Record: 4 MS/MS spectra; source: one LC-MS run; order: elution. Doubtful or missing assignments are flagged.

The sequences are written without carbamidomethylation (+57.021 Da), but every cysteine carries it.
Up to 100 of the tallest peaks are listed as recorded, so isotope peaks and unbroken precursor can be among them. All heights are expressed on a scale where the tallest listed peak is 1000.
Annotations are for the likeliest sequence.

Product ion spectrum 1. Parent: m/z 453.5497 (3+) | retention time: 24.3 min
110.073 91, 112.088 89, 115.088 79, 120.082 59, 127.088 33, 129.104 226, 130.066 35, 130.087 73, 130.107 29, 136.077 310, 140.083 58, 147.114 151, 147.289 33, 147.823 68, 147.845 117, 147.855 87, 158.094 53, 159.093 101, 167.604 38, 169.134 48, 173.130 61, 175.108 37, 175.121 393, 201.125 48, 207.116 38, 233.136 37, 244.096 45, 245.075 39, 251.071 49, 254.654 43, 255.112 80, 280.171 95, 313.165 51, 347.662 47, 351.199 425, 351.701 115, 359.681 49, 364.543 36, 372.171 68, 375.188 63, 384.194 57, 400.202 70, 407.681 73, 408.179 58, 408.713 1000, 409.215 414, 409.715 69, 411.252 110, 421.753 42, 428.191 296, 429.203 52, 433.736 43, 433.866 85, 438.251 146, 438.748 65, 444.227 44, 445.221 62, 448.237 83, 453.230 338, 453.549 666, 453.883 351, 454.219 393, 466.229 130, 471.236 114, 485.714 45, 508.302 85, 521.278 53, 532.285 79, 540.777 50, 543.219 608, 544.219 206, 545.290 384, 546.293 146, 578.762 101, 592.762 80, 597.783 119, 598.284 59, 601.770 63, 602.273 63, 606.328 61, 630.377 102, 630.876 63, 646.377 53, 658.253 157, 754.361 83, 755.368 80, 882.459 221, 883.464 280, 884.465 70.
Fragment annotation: no ion series assigned
Best match: unknown

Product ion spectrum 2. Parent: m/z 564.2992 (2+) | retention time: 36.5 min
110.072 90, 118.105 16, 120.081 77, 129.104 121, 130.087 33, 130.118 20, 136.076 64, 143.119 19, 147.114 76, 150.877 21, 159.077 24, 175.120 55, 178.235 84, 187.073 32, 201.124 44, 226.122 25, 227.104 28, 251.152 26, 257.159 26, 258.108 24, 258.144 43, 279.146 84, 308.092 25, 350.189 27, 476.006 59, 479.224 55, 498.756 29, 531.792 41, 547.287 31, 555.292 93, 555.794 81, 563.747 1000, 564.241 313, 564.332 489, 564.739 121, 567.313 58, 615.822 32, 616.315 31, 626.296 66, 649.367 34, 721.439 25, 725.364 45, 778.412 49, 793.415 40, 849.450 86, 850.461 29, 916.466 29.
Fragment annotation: y1 +K (147.114) | y5 (649.367) | y6 +E (778.412) | y7 +A (849.450) | b2 +(+27.99)-IH (279.146) | b4 +AE (479.224) | b5 +F (626.296) | b6 +V (725.364) | y1-H2O (129.104) | y1-NH3 (130.087) | y2-H2O (257.159) | y2-NH3 (258.144) | a2 (251.152) | p-H2O++ (555.292) | imm(H) (110.072) | imm(F) (120.081) | p-H2O++ iso1 (555.794)
Best match: (+27.99)-IHAEFVQQK
Reliability: 0.90
Mass error: +6.0 ppm; Bond coverage: 6 of 8; Stretches of unproven order: I1-H2

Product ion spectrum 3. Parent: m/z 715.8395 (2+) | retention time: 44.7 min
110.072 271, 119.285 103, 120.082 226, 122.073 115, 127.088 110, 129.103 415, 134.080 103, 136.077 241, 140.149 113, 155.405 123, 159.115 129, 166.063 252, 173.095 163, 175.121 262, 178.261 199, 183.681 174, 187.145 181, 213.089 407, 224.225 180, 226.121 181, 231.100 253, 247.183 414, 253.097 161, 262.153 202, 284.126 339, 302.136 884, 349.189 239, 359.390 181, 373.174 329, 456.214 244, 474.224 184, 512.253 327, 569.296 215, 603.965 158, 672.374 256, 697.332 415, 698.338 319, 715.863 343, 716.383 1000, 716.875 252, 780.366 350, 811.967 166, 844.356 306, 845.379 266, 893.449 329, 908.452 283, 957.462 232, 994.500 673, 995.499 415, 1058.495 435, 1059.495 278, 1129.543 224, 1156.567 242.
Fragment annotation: y1 +R (175.121) | y2 +S (262.153) | y3 +S (349.189) | y4 +Y (512.253) | y6 +NA (697.332) | y7 +M(+15.99) (844.356) | y8 +L (957.462) | y9 +T (1058.495) | y10 +A (1129.543) | b2 +(+27.99)-TT (231.100) | b3 +A (302.136) | b4 +A (373.174) | b5 +T (474.224) | y9-CH4SO (994.500) | b2-H2O (213.089) | b3-H2O (284.126) | b5-H2O (456.214) | b6-H2O (569.296) | int. TA (173.095) | imm(Y) (136.077) | y6 iso1 (698.338) | y9-CH4SO iso1 (995.499) | y9 iso1 (1059.495)
Best match: (+27.99)-TTAATLM(+15.99)NAYSSR
Reliability: 0.90
Mass error: +9.6 ppm; Bond coverage: 10 of 12; Stretches of unproven order: T1-T2, N8-A9

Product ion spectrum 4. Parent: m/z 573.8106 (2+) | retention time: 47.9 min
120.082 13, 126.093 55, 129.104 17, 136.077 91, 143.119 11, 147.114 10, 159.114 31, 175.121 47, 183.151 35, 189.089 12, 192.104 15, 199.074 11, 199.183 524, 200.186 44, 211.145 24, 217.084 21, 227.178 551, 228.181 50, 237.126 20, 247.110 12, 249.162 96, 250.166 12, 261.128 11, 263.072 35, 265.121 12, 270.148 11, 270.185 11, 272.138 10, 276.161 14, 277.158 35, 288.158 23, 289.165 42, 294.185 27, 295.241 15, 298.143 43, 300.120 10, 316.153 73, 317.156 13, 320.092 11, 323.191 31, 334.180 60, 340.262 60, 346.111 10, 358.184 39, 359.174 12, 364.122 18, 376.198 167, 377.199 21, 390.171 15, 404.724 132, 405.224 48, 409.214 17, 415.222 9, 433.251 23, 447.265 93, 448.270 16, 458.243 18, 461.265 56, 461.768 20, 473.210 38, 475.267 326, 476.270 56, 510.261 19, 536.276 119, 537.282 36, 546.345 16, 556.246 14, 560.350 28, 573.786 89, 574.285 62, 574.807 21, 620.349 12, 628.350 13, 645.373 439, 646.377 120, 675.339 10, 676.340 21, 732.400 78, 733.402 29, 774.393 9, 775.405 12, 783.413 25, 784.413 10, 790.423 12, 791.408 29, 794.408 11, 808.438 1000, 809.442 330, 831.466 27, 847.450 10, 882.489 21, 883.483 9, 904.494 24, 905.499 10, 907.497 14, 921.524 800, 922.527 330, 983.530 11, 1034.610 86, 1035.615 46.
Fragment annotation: y1 +K (147.114) | y2 +E (276.161) | y4 +PY (536.276) | y6 +PV (732.400) | y7 +V (831.466) | b2 +(+27.99)-ST (217.084) | b3 +V (316.153) | b4 +V (415.222) | y1-H2O (129.104) | b2-H2O (199.074) | b3-H2O (298.143) | a2 (189.089) | a3 (288.158) | imm(Y) (136.077) | b3 iso1 (317.156) | y4 iso1 (537.282) | y6 iso1 (733.402)
Best match: (+27.99)-STVVPVPYEK
Reliability: 0.20
Runners-up: S(+27.99)TVVPVPYEK [0.10]
Localization is not certain.

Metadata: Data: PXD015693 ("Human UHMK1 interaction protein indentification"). Biological source: Homo sapiens. The study asks how the kinase UHMK1 enhances transcriptional stimulation of ATF4 by identifying proteins that bind UHMK1. Flag-tagged UHMK1 was expressed in HEK293T cells, with an empty vector as control, and the immunocomplex was pulled down and analysed by tandem mass spectrometry. Sample details: strain: HEK293T; material: cells; extract: anti-Flag M2 immunoprecipitate, SDS-PAGE gel; method: LCQ Classic ion trap MS/MS. Cleaved with trypsin. Which fragmentation method? HCD.